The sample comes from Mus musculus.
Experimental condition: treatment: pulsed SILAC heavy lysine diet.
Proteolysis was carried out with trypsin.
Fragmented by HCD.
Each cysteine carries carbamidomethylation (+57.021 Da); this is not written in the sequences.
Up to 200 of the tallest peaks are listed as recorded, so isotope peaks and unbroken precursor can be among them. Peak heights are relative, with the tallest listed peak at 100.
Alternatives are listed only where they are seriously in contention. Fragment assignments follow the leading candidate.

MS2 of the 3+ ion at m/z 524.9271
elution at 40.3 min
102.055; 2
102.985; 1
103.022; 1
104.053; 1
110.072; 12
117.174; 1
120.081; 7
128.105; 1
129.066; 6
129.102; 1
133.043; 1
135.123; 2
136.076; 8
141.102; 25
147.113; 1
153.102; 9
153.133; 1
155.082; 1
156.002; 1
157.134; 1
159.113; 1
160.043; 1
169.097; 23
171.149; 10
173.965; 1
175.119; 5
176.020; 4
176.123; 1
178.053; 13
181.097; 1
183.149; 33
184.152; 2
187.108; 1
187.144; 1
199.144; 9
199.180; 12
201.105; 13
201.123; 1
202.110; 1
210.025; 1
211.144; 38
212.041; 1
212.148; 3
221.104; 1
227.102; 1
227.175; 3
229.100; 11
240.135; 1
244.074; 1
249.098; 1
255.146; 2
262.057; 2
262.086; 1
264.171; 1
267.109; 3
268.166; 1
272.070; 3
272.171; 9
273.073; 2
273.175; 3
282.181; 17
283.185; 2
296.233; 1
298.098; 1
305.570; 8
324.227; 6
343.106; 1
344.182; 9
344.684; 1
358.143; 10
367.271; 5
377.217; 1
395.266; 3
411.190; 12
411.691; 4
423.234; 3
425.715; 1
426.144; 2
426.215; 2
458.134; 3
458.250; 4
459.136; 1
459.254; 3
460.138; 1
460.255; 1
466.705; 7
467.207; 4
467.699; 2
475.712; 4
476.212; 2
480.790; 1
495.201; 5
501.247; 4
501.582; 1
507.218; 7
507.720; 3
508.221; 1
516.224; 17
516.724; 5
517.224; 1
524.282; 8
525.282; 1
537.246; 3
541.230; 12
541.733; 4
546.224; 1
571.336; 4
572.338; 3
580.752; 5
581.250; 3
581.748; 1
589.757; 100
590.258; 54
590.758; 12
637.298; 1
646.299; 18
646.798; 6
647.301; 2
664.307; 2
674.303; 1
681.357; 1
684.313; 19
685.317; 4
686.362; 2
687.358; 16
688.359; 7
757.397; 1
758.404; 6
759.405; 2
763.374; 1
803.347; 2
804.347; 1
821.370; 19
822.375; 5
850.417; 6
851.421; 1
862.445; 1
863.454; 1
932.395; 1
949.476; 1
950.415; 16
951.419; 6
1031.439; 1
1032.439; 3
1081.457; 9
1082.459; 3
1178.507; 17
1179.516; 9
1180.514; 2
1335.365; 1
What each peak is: 423.234 (y3 +TRF) | 684.313 (y5 +CT) | 821.370 (y6 +H) | 411.190 (y6++) | 950.415 (y7 +E) | 475.712 (y7++) | 1081.457 (y8 +M) | 541.230 (y8++) | 1178.507 (y9 +P) | 589.757 (y9++) | 646.299 (y10++ +I) | 501.247 (y12+++ +PL) | 169.097 (b2 +AP) | 282.181 (b3 +L) | 395.266 (b4 +I) | 932.395 (y7-H2O) | 466.705 (y7-H2O++) | 580.752 (y9-H2O++) | 637.298 (y10-H2O++) | 264.171 (b3-H2O) | 141.102 (a2) | 367.271 (a4) | 183.149 (PL-CO internal) | 199.180 (LI-CO internal) | 201.105 (PM-CO internal) | 211.144 (PL internal) | 227.175 (LI internal) | 229.100 (PM internal) | 244.074 (CT-H2O internal) | 249.098 (EH-H2O internal) | 262.086 (CT internal) | 267.109 (EH internal) | 298.098 (HC internal) | 324.227 (PLI internal) | 358.143 (PME internal) | 495.201 (PMEH internal) | 102.055 (immonium E) | 104.053 (immonium M) | 110.072 (immonium H) | 120.081 (immonium F) | 133.043 (immonium C(cam)) | 184.152 (PL-CO internal isotope) | 202.110 (PM-CO internal isotope) | 212.148 (PL internal isotope) | 283.185 (b3 isotope) | 411.691 (y6++ isotope) | 467.207 (y7-H2O++ isotope) | 476.212 (y7++ isotope) | 501.582 (y12+++ isotope) | 541.733 (y8++ isotope) | 581.250 (y9-H2O++ isotope) | 581.748 (y9-H2O++ 2nd isotope) | 590.258 (y9++ isotope) | 590.758 (y9++ 2nd isotope) | 646.798 (y10++ isotope) | 647.301 (y10++ 2nd isotope) | 685.317 (y5 isotope) | 822.375 (y6 isotope) | 951.419 (y7 isotope) | 1082.459 (y8 isotope) | 1179.516 (y9 isotope) | 1180.514 (y9 2nd isotope)
Hits:
* APLIPMEHCTTRF 99%
Chemical formula: C69H109N19O19S2
Share of listed intensity explained: 70%
Cleavages seen: 9 of 12
Protein: SPARC (Sparc, P07214)
Residues: 256-268
Taxon: Mus musculus